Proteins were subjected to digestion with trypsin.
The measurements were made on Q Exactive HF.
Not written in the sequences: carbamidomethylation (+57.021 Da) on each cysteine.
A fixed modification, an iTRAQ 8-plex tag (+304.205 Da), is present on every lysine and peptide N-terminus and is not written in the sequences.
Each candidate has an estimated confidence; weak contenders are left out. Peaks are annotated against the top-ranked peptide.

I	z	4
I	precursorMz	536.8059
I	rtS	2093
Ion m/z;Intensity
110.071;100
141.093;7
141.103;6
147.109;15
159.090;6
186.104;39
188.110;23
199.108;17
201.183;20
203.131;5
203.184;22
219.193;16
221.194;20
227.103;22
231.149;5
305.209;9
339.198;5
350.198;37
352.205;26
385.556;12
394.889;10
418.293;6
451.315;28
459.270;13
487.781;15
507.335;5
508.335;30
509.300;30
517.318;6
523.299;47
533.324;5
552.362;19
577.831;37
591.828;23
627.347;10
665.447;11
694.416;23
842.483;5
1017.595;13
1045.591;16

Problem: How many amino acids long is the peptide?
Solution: Residue count: 14.

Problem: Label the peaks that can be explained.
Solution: 451.32 -> y1 +K | 552.36 -> y2 +T | 665.45 -> y3 +L | 418.29 -> b1 +I | 533.32 -> b2 +D | 459.27 -> b5^2+ +RLD | 487.78 -> b6^2+ +G | 1045.59 -> b7 +A | 523.30 -> b7^2+ | 591.83 -> b8^2+ +H | 394.89 -> b8^3+ | 627.35 -> b9^2+ +A | 1017.60 -> a7 | 110.07 -> Imm-H | 305.21 -> tag ion

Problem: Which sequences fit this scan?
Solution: IDRLDGAHAPELTK - fairly high, 90%

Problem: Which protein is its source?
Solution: Thioredoxin domain-containing protein (A0A8C2PGQ1), residues 118 to 131; number of other genes with the same peptide: 4.

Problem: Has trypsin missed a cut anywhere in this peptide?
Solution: 1, C-terminal to R3.

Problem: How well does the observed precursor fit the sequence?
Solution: A theoretical m/z of 536.8125 puts the error at -12.4 ppm.